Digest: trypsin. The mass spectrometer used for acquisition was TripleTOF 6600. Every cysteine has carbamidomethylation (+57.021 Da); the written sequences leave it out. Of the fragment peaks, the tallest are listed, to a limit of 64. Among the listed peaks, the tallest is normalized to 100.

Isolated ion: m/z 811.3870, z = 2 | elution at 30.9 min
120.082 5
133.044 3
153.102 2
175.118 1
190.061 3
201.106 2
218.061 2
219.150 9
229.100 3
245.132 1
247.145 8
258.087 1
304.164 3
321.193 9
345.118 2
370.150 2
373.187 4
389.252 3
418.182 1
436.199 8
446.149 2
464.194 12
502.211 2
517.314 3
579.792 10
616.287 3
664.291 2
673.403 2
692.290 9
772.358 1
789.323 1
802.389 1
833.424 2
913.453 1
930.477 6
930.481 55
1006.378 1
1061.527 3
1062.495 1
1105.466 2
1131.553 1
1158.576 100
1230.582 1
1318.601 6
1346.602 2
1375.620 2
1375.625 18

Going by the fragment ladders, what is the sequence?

Charge 2+ and m/z 811.3870 put the neutral mass of the precursor at 1620.759 Da.

y series, read from the C-terminus, beginning at water plus a proton (19.018):
y1 175.118: +156.100 = R
y3 389.252: +214.134 = possibly L/I + T
y4 517.314: +128.062 = Q
y? 673.403: +156.089 = possibly R, or G + V
y? 833.424: +160.021 = C(+57.02)
y? 930.481: +97.057 = P
y? 1061.527: +131.046 = M
y? 1158.576: +97.049 = P
y? 1318.601: +160.025 = C(+57.02)
y? 1375.625: +57.024 = G
Gap from the last y ion to MH+: 246.14 = possibly F + V

b ladder, read from the N-terminal end, beginning with a proton (1.007):
b2 247.145: +246.138 = possibly F + V
b3 304.164: +57.019 = G
b4 464.194: +160.030 = C(+57.02)
b6 692.290: +228.096 = possibly D + L/I, or E + V, or M + P, or N + N
b? 1006.378: +314.088 = a stretch of undetermined residues
b? 1105.466: +99.088 = V
b? 1346.602: +241.136 = possibly L/I + Q
Subtract the last b ion from the whole peptide (MH+, less water): 257.15 = possibly E + K, or R + T

b 1006.378 plus y 673.403 differs from the neutral mass plus two protons by 57.01 = G
b 1346.602 plus y 389.252 differs from the neutral mass plus two protons by 113.08 = L/I
b 1346.602 plus y 175.118 differs from the neutral mass plus two protons by 101.05 = T

What the steps support is {246.138}GCPMPCGVQLTR; they leave the rest open. Read L as L or I.

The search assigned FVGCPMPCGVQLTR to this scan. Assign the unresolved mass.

246.138 Da is FV, whose residues add up to 246.137.
Peptide mass: 1620.757 Da (calculated).

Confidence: 99%
Matched peaks: 120.082: imm F, 133.044: imm C(cam), 175.118: y1, 201.106: PM-CO internal, 218.061: GC internal, 219.150: a2, 229.100: PM internal, 247.145: b2, 304.164: b3, 389.252: y3, 436.199: a4, 446.149: GCPM internal, 464.194: b4, 517.314: y4, 579.792: y10++, 664.291: a6, 673.403: y6, 692.290: b6, 802.389: prec-H2O++, 833.424: y7, 913.453: y8-NH3, 930.481: y8, 1006.378: b9, 1061.527: y9, 1105.466: b10, 1158.576: y10, 1318.601: y11, 1346.602: b12, 1375.625: y12